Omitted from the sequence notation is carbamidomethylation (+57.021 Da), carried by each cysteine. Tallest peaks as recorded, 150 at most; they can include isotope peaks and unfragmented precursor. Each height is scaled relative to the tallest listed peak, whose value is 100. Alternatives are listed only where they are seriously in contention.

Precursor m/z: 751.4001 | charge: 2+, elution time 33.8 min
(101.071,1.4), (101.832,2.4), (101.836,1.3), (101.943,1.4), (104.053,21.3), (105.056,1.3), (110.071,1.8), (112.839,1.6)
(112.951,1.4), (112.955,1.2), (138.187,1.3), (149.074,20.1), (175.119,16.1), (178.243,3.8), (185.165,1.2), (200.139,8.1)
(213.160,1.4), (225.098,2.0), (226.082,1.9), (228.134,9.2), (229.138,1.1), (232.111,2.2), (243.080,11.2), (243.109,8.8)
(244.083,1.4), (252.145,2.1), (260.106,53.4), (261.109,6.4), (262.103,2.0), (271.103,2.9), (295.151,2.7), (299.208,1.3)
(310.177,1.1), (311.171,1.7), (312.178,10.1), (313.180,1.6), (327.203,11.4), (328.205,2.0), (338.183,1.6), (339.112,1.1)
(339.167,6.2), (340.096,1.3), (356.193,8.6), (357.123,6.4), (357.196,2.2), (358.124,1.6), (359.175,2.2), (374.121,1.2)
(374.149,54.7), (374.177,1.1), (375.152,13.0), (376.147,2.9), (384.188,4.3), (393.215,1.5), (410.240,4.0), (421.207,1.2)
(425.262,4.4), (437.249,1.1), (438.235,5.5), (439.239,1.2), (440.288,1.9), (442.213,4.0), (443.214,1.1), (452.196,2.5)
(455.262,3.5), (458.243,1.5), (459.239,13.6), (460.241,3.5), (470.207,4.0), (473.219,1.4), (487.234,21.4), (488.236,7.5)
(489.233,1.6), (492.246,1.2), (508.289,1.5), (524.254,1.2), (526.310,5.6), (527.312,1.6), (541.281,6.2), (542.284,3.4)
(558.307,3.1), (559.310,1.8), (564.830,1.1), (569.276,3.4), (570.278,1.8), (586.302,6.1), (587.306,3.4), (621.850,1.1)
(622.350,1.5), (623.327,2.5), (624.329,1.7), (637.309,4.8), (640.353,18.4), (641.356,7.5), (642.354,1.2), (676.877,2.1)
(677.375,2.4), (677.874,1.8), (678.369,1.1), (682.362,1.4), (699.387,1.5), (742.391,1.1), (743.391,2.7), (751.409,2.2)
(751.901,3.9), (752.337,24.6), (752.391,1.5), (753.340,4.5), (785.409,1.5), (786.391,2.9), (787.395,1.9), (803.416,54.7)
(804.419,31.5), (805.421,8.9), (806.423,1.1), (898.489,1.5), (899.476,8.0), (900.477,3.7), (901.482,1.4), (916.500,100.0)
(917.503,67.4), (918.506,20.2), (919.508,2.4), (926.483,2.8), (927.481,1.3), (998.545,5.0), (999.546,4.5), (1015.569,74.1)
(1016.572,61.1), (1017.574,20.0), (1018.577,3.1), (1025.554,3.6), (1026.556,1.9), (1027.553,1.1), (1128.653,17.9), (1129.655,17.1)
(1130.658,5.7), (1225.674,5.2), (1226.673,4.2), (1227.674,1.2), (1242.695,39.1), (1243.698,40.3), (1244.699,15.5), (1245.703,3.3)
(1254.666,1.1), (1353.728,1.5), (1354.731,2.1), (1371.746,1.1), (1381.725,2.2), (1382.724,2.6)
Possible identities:
1. MQNLVIYNTLHR (confidence 99%)
Mods: none; Monoisotopic mass: 1500.7871 Da; Mass error: -1.0 ppm; Intensity explained: 86%; Bond coverage: 10 of 11; From protein: Cysteine--tRNA ligase (cysS, A0A2D3LIE1); Residues: 1-12; Taxon: Prevotella intermedia
Labelled peaks: 175.119 y(1), 312.178 y(2), 425.262 y(3), 526.310 y(4), 640.353 y(5), 803.416 y(6), 916.500 y(7), 1015.569 y(8), 508.289 y(8)++, 1128.653 y(9), 564.830 y(9)++, 1242.695 y(10), 621.850 y(10)++, 260.106 b(2), 374.149 b(3), 487.234 b(4), 586.302 b(5), 699.387 b(6), 295.151 y(2)-NH3, 623.327 y(5)-NH3, 785.409 y(6)-H2O, 786.391 y(6)-NH3, 898.489 y(7)-H2O, 899.476 y(7)-NH3, 998.545 y(8)-NH3, 1225.674 y(10)-NH3, 1353.728 y(11)-NH3, 676.877 y(11)-H2O++, 243.080 b(2)-NH3, 357.123 b(3)-NH3, 470.207 b(4)-NH3, 569.276 b(5)-NH3, 682.362 b(6)-NH3, 232.111 a(2), 459.239 a(4), 558.307 a(5), 742.391 precursor-H2O++, 185.165 int. LV-CO, 200.139 int. NL-CO, 213.160 int. LV, 228.134 int. NL, 243.109 int. QN, 327.203 int. NLV, 356.193 int. QNL, 440.288 int. NLVI, 455.262 int. QNLV, 492.246 int. IYNT, 101.071 Q immonium, 104.053 M immonium, 110.071 H immonium, 105.056 M immonium isotope, 229.138 int. NL isotope, 244.083 b(2)-NH3 isotope, 261.109 b(2) isotope, 313.180 y(2) isotope, 328.205 int. NLV isotope, 357.196 int. QNL isotope, 358.124 b(3)-NH3 isotope, 375.152 b(3) isotope, 460.241 a(4) isotope, 488.236 b(4) isotope, 527.312 y(4) isotope, 559.310 a(5) isotope, 570.278 b(5)-NH3 isotope, 587.306 b(5) isotope, 622.350 y(10)++ isotope, 624.329 y(5)-NH3 isotope, 641.356 y(5) isotope, 642.354 y(5) 2nd isotope, 677.375 y(11)-H2O++ isotope, 677.874 y(11)-H2O++ 2nd isotope, 678.369 y(11)-H2O++ 3rd isotope, 787.395 y(6)-NH3 isotope, 804.419 y(6) isotope, 805.421 y(6) 2nd isotope, 806.423 y(6) 3rd isotope, 900.477 y(7)-NH3 isotope, 901.482 y(7)-NH3 2nd isotope, 917.503 y(7) isotope, 918.506 y(7) 2nd isotope, 919.508 y(7) 3rd isotope, 999.546 y(8)-NH3 isotope, 1016.572 y(8) isotope, 1017.574 y(8) 2nd isotope, 1018.577 y(8) 3rd isotope, 1129.655 y(9) isotope, 1130.658 y(9) 2nd isotope, 1226.673 y(10)-NH3 isotope, 1227.674 y(10)-NH3 2nd isotope, 1243.698 y(10) isotope, 1244.699 y(10) 2nd isotope, 1245.703 y(10) 3rd isotope, 1354.731 y(11)-NH3 isotope

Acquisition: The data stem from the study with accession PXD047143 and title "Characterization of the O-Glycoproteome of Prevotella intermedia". Organism of origin: Prevotella intermedia ATCC 25611 = DSM 20706. Protein digestion was performed with trypsin. MS2 spectra: HCD, acquired on Orbitrap Fusion Lumos.